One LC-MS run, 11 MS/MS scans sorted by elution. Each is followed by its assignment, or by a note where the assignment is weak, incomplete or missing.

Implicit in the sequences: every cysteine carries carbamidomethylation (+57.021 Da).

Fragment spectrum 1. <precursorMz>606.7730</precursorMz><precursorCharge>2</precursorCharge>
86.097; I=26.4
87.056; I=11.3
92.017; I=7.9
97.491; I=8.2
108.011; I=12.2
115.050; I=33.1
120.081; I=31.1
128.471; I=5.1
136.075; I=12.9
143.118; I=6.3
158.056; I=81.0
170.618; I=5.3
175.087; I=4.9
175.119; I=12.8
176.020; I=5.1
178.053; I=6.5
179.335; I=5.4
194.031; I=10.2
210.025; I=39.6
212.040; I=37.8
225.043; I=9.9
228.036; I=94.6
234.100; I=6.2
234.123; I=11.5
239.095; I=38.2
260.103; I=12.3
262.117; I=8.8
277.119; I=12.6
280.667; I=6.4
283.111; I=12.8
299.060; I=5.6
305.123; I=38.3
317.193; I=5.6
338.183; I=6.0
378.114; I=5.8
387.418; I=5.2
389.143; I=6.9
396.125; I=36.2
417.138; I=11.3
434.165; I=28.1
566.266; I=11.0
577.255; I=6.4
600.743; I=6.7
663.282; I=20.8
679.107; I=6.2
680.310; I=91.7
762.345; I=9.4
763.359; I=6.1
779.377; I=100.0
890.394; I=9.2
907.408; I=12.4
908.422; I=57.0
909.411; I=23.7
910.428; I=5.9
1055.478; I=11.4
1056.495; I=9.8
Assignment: (carb)-NFEVNNNYR (very likely, 85%)
Molecular formula: C51H73N17O18 | Matched intensity: 49% | Bond coverage: 7 of 8 | Source protein: Photosystem I-associated linker protein CpcL (cpcL, P74625) | Observed mass: 1211.531 Da
Annotated peaks: 175.119 is y1, 338.183 is y2, 566.266 is y4, 680.310 is y5, 779.377 is y6, 908.422 is y7, 1055.478 is y8, 158.056 is b1, 305.123 is b2, 434.165 is b3, 663.282 is y5-NH3, 762.345 is y6-NH3, 417.138 is b3-NH3, 277.119 is internal FE, 87.056 is imm N, 120.081 is imm F, 136.075 is imm Y

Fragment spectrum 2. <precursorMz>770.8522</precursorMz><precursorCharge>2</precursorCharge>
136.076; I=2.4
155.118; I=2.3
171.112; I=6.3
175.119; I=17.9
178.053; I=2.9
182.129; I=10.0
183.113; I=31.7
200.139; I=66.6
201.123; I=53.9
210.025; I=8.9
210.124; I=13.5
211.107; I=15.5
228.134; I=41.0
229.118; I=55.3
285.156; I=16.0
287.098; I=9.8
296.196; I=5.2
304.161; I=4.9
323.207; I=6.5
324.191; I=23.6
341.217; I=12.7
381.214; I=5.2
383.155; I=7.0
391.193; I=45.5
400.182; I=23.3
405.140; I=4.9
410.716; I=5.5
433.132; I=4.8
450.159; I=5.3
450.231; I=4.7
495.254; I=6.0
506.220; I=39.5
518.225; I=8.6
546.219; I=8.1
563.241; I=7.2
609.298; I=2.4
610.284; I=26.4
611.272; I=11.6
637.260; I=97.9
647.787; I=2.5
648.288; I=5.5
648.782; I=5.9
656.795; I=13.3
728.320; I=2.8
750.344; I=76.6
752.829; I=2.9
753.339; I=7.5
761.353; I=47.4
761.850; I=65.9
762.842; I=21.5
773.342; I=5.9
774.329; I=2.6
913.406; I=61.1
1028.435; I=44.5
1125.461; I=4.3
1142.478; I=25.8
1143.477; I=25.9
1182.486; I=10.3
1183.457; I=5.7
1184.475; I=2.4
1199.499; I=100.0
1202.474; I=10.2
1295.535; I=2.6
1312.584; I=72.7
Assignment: QVLGNDYIMDSER picked at isotope +1 (very likely, 85%); alternatively Q(deam)VLGNDYIMDSER (long shot, 5%)
Molecular formula: C64H102N18O24S | Matched intensity: 77% | Bond coverage: 11 of 12 | Source protein: Phycobilisome 32.1 kDa linker polypeptide, phycocyanin-associated, rod 1 (cpcC1, P73203) | Observed mass: 1539.690 Da (M+1 peak)
Annotated peaks, assuming the first: 175.119 is y1, 304.161 is y2, 391.193 is y3, 506.220 is y4, 637.260 is y5, 750.344 is y6, 913.406 is y7, 1028.435 is y8, 1142.478 is y9, 1199.499 is y10, 1312.584 is y11, 656.795 is y11++, 228.134 is b2, 341.217 is b3, 1125.461 is y9-NH3, 647.787 is y11-H2O++, 648.288 is y11-NH3++, 210.124 is b2-H2O, 211.107 is b2-NH3, 323.207 is b3-H2O, 324.191 is b3-NH3, 381.214 is b4-NH3, 495.254 is b5-NH3, 609.298 is b6-H2O, 610.284 is b6-NH3, 773.342 is b7-NH3, 200.139 is a2, 761.353 is parent-H2O++, 761.850 is parent-NH3++, 171.112 is internal LG, 285.156 is internal LGN, 287.098 is internal GND, 400.182 is internal LGND, 450.159 is internal GNDY, 136.076 is imm Y, 1143.477 is y9 isotope

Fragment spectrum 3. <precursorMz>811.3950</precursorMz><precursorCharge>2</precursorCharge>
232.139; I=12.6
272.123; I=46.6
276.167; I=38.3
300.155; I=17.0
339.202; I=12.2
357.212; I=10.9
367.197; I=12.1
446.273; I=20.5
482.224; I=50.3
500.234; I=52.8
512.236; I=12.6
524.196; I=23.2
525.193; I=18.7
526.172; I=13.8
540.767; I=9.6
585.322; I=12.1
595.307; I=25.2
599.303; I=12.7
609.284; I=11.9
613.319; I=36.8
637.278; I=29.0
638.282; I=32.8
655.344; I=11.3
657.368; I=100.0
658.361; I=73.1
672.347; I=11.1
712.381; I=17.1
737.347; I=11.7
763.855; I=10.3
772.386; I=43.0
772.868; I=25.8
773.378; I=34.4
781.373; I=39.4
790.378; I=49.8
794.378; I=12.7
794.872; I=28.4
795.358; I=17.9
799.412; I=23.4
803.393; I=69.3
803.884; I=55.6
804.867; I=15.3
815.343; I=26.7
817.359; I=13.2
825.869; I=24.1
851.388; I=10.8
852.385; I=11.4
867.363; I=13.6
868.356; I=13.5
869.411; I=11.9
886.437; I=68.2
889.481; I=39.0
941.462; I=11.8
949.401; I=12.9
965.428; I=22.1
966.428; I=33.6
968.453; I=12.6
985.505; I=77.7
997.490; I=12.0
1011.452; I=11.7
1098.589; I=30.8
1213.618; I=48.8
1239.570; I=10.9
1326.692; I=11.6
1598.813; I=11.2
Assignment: EAALDIVNDPNGITR + an aluminium ion in place of three protons (+23.958 Da) (site open) (very likely, 90%)
Source protein: C-phycocyanin beta subunit (cpcB, Q54714) | Observed mass: 1620.775 Da
Annotated peaks: 276.167 is y2, 446.273 is y4, 657.368 is y6, 886.437 is y8, 985.505 is y9, 1098.589 is y10, 1213.618 is y11, 1326.692 is y12, 524.196 is b5, 637.278 is b6, 869.411 is y8-NH3, 655.344 is y12-NH3++, 609.284 is a6, 300.155 is internal ALD

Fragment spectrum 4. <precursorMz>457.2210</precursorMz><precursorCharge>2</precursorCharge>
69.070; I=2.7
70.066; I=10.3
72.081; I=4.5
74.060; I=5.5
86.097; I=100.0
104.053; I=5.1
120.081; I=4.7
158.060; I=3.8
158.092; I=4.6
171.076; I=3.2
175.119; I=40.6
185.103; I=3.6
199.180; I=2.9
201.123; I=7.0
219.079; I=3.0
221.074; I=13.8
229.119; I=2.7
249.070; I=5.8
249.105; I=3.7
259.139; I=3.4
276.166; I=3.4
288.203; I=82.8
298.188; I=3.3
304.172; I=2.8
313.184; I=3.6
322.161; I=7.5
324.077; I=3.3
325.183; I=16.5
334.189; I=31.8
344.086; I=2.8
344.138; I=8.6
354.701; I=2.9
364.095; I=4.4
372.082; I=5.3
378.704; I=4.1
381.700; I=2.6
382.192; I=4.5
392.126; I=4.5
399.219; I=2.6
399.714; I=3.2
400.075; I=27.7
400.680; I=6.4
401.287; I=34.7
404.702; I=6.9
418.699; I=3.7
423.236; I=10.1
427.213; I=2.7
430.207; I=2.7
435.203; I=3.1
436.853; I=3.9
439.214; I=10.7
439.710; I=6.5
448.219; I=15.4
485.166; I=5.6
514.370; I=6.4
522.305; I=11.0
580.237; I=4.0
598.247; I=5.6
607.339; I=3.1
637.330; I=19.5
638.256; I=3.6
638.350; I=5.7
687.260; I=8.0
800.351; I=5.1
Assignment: none found
Observed mass: 912.427 Da

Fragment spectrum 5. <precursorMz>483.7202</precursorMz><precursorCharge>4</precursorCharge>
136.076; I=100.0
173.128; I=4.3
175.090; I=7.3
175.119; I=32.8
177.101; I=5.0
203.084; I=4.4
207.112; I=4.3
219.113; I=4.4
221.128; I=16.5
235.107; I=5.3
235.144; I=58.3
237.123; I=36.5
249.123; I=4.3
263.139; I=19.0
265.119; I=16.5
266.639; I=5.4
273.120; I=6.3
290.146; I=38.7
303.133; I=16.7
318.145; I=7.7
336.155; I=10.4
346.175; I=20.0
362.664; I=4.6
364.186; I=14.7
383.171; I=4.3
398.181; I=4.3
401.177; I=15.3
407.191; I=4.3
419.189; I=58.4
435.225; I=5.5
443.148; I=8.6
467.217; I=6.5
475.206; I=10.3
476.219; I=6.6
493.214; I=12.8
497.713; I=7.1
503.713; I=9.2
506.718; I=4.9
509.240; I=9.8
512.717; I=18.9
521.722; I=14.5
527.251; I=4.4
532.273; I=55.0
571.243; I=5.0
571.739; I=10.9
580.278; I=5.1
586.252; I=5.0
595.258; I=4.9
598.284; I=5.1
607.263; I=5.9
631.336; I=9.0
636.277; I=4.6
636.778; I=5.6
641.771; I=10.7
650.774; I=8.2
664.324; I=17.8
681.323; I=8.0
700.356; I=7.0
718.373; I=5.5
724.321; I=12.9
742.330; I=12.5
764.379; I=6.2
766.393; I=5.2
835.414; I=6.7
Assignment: YVTYATFTGDASVLEDR with an aluminium ion in place of three protons (+23.958 Da); the site is not settled (very likely, 90%)
Source protein: C-phycocyanin beta subunit (cpcB, Q54714) | Observed mass: 1930.852 Da
Annotated peaks: 175.119 is y1, 290.146 is y2, 419.189 is y3, 532.273 is y4, 266.639 is y4++, 631.336 is y5, 718.373 is y6, 493.214 is y9++, 263.139 is b2, 364.186 is b3, 527.251 is b4, 598.284 is b5, 273.120 is y2-NH3, 401.177 is y3-H2O, 700.356 is y6-H2O, 346.175 is b3-H2O, 509.240 is b4-H2O, 580.278 is b5-H2O, 681.323 is b6-H2O, 235.144 is a2, 207.112 is internal YA-CO, 221.128 is internal TF-CO, 235.107 is internal YA, 237.123 is internal TY-CO, 249.123 is internal TF, 265.119 is internal TY, 318.145 is internal TYA-H2O, 336.155 is internal TYA, 407.191 is internal TFTG, 435.225 is internal VTYA, 136.076 is imm Y

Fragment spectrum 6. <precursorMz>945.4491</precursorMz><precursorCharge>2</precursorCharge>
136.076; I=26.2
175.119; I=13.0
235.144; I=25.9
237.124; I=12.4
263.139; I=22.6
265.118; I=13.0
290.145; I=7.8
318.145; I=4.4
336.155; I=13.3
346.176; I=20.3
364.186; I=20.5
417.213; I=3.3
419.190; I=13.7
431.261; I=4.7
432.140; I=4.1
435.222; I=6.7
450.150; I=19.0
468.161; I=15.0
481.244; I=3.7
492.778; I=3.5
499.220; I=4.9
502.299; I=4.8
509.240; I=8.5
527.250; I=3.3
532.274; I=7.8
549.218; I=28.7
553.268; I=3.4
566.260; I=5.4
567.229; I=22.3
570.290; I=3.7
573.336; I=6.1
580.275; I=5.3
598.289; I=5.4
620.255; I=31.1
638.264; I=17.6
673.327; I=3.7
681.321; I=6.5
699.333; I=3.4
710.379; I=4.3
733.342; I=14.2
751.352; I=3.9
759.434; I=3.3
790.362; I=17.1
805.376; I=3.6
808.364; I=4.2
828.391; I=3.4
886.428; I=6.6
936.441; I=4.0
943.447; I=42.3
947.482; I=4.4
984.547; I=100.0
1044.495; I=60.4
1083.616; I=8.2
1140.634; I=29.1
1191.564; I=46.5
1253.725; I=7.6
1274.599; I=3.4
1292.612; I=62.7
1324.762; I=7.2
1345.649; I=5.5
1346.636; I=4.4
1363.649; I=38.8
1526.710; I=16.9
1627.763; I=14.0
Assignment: YVTYATFTGD(-h2o)ASVLEDR (likely, 65%); alternatively YVTYATFTGDAS(-h2o)VLEDR (long shot, 25%)
Source protein: C-phycocyanin beta subunit (cpcB, Q54714) | Observed mass: 1888.884 Da
Annotated peaks, assuming the first: 175.119 is y1, 290.145 is y2, 419.190 is y3, 532.274 is y4, 886.428 is y8, 943.447 is y9, 1044.495 is y10, 1191.564 is y11, 1292.612 is y12, 1363.649 is y13, 1526.710 is y14, 1627.763 is y15, 263.139 is b2, 364.186 is b3, 527.250 is b4, 598.289 is b5, 699.333 is b6, 1274.599 is y12-H2O, 1345.649 is y13-H2O, 673.327 is y13-H2O++, 805.376 is y15-H2O++, 346.176 is b3-H2O, 509.240 is b4-H2O, 580.275 is b5-H2O, 681.321 is b6-H2O, 828.391 is b7-H2O, 235.144 is a2, 570.290 is a5, 936.441 is parent-H2O++, 237.124 is internal TY-CO, 265.118 is internal TY, 318.145 is internal TYA-H2O, 336.155 is internal TYA, 435.222 is internal VTYA, 136.076 is imm Y

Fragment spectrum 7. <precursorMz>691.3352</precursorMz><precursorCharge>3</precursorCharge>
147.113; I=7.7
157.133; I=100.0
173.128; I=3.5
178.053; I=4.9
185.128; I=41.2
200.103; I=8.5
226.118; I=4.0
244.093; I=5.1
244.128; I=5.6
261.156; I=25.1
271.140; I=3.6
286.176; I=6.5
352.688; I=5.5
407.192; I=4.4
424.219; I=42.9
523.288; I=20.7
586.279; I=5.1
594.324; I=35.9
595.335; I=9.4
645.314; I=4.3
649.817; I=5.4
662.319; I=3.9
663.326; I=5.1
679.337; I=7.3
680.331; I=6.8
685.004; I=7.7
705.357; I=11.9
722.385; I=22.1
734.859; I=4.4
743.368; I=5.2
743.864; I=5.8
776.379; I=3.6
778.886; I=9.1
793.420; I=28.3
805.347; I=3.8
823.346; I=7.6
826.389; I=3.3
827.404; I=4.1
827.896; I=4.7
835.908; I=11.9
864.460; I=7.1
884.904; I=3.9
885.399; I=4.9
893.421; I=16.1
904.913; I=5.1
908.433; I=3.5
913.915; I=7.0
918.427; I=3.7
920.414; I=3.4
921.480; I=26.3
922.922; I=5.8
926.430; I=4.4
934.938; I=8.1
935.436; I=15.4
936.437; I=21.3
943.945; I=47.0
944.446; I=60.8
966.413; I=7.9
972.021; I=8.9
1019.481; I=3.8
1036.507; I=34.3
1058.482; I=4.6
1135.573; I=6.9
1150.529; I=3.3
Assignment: no peptide assigned
Observed mass: 2070.984 Da

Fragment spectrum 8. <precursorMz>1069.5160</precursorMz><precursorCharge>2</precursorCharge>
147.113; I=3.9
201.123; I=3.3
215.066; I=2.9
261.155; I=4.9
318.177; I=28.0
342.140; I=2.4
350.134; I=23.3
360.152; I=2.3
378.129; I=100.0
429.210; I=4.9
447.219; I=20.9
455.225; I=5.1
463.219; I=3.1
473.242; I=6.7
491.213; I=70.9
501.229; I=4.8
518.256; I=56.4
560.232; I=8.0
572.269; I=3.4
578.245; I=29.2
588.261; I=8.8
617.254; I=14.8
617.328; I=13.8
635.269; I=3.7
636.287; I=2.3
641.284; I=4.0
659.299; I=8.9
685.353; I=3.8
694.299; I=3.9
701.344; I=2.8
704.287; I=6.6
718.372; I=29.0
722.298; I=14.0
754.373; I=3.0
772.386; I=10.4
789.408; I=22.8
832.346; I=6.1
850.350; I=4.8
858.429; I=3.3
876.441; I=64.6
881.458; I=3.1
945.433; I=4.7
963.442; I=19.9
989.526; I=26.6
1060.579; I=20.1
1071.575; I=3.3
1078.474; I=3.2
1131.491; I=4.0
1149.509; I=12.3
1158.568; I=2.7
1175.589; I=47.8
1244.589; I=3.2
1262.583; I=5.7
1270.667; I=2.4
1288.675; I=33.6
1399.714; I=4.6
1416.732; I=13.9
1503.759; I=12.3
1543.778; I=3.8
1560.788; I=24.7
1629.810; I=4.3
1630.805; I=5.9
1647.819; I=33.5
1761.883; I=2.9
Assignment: (fo)-GEYLSGSQLDALSATVAEGNK (likely, 80%)
Observed mass: 2137.017 Da
Annotated peaks: 147.113 is y1, 261.155 is y2, 318.177 is y3, 447.219 is y4, 518.256 is y5, 617.328 is y6, 718.372 is y7, 789.408 is y8, 876.441 is y9, 989.526 is y10, 1175.589 is y12, 1288.675 is y13, 1416.732 is y14, 1503.759 is y15, 1560.788 is y16, 1647.819 is y17, 215.066 is b2, 378.129 is b3, 491.213 is b4, 578.245 is b5, 635.269 is b6, 722.298 is b7, 850.350 is b8, 963.442 is b9, 1078.474 is b10, 1149.509 is b11, 1262.583 is b12, 429.210 is y4-H2O, 501.229 is y5-NH3, 701.344 is y7-NH3, 772.386 is y8-NH3, 858.429 is y9-H2O, 1158.568 is y12-NH3, 1270.667 is y13-H2O, 1399.714 is y14-NH3, 1629.810 is y17-H2O, 560.232 is b5-H2O, 617.254 is b6-H2O, 704.287 is b7-H2O, 832.346 is b8-H2O, 945.433 is b9-H2O, 1131.491 is b11-H2O, 1244.589 is b12-H2O, 350.134 is a3, 463.219 is a4, 694.299 is a7, 201.123 is internal LS, 360.152 is internal SGSQ, 1630.805 is y17-H2O isotope

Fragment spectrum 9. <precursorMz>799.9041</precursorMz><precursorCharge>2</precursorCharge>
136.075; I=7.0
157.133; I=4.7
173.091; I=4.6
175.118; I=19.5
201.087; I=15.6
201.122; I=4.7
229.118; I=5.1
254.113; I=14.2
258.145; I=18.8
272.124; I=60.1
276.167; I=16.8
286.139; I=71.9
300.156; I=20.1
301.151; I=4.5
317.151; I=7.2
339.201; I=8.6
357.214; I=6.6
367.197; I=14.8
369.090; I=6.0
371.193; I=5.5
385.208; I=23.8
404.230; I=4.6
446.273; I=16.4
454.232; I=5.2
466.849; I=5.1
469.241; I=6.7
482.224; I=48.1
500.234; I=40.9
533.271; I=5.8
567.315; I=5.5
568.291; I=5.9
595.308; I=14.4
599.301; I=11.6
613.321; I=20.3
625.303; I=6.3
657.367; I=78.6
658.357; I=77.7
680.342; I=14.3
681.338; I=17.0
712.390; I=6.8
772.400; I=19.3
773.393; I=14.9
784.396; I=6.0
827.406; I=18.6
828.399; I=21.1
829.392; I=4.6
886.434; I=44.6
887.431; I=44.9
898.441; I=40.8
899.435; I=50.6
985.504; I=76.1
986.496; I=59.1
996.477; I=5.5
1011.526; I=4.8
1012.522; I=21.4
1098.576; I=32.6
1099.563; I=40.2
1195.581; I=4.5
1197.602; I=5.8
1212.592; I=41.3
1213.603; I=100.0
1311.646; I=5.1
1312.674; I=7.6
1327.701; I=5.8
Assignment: EAALDIVN(deam)DPNGITR (likely, 65%); alternatively EAALDIVNDPNGITR picked at isotope +1 (long shot, 25%); alternatively EAALDIVNDPN(deam)GITR (long shot, 10%)
Source protein: C-phycocyanin beta subunit (cpcB, Q54714) | Observed mass: 1597.794 Da
Annotated peaks, assuming the first: 175.118 is y1, 276.167 is y2, 446.273 is y4, 657.367 is y6, 772.400 is y7, 887.431 is y8, 986.496 is y9, 1099.563 is y10, 1327.701 is y12, 201.087 is b2, 272.124 is b3, 385.208 is b4, 500.234 is b5, 613.321 is b6, 712.390 is b7, 827.406 is b8, 599.301 is y11-NH3++, 254.113 is b3-H2O, 367.197 is b4-H2O, 482.224 is b5-H2O, 595.308 is b6-H2O, 173.091 is a2, 357.214 is a4, 201.122 is internal LD-CO, 229.118 is internal LD, 300.156 is internal ALD, 371.193 is internal AALD

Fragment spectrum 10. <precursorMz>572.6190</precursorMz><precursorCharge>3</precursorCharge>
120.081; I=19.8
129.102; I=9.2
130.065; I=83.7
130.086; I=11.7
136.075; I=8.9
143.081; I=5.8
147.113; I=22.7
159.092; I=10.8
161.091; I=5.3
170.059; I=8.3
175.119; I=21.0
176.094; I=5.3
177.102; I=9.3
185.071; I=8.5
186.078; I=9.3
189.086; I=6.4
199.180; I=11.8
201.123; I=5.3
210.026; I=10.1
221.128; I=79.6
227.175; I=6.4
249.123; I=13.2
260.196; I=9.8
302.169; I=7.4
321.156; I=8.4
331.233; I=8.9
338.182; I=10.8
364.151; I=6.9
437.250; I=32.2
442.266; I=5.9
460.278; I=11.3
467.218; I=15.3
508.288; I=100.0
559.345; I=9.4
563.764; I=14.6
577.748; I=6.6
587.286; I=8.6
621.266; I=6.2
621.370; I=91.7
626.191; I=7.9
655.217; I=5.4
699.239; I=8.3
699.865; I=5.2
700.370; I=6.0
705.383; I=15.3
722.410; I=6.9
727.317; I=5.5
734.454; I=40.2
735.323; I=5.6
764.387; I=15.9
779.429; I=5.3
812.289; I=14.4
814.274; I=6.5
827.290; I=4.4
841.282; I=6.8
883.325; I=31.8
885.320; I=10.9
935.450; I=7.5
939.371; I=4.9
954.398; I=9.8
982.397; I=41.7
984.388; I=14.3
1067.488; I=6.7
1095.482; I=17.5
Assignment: STEEEVDAVILAVYR and a sodium ion in place of a proton (+21.982 Da), position not fixed by the fragments (very likely, 90%)
Source protein: Phycobilisome 32.1 kDa linker polypeptide, phycocyanin-associated, rod 2 (cpcC2, P73204) | Observed mass: 1714.835 Da
Annotated peaks: 175.119 is y1, 338.182 is y2, 437.250 is y3, 508.288 is y4, 621.370 is y5, 734.454 is y6, 699.865 is y12++, 764.387 is y13++, 189.086 is b2, 812.289 is b7, 883.325 is b8, 982.397 is b9, 1095.482 is b10, 321.156 is y2-NH3, 161.091 is a2, 954.398 is a9, 1067.488 is a10, 199.180 is internal IL-CO, 227.175 is internal IL, 136.075 is imm Y, 700.370 is y12++ isotope

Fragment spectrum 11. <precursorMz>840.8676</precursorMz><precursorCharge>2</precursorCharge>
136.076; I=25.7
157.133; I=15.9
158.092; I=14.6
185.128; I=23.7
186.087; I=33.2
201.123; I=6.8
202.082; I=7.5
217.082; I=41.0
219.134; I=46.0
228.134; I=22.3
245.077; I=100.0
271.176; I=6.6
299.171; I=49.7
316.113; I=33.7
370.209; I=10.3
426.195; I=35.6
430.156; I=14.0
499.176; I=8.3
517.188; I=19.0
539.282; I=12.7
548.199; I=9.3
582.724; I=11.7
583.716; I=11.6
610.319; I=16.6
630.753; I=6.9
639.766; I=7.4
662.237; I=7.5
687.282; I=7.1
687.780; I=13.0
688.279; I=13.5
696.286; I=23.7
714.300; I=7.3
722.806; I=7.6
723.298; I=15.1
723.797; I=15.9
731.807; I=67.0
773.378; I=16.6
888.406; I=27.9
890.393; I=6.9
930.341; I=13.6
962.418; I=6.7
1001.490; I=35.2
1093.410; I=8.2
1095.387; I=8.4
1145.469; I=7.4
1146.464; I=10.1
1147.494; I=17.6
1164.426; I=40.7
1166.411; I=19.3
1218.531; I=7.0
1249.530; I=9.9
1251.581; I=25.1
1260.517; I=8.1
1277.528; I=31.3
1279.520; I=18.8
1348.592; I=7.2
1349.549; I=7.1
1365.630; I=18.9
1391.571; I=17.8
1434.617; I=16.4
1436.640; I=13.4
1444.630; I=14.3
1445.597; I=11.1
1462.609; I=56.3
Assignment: DEANSYLDYAINALS and a sodium ion in place of a proton (+21.982 Da), position not fixed by the fragments (very likely, 90%)
Source protein: C-phycocyanin alpha subunit (cpcA, Q54715) | Observed mass: 1679.721 Da
Annotated peaks: 219.134 is y2, 888.406 is y8, 1001.490 is y9, 1251.581 is y11, 1365.630 is y12, 245.077 is b2, 316.113 is b3, 430.156 is b4, 517.188 is b5, 930.341 is b8, 1093.410 is b9, 1277.528 is b11, 1391.571 is b12, 1462.609 is b13, 201.123 is y2-H2O, 1348.592 is y12-NH3, 499.176 is b5-H2O, 662.237 is b6-H2O, 217.082 is a2, 1249.530 is a11, 1434.617 is a13, 157.133 is internal AI-CO, 158.092 is internal AN-CO, 185.128 is internal AI, 186.087 is internal AN, 202.082 is internal NS, 228.134 is internal IN, 299.171 is internal AIN, 370.209 is internal AINA, 136.076 is imm Y

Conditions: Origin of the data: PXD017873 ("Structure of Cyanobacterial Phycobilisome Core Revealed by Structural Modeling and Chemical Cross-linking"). Material from Synechocystis sp. PCC 6803 substr. GT-S was analysed. The study aims to model the structure of the cyanobacterial phycobilisome core and its coupling to the photosystems. Isolated phycobilisome core preparations were cross-linked with an isotope-coded cross-linker, and the cross-links were identified by mass spectrometry. The cross-link restraints were combined with homology modeling. The sample: treatment: BS3 chemical cross-linking. Digestion of the proteins employed trypsin. Measured on Q Exactive HF.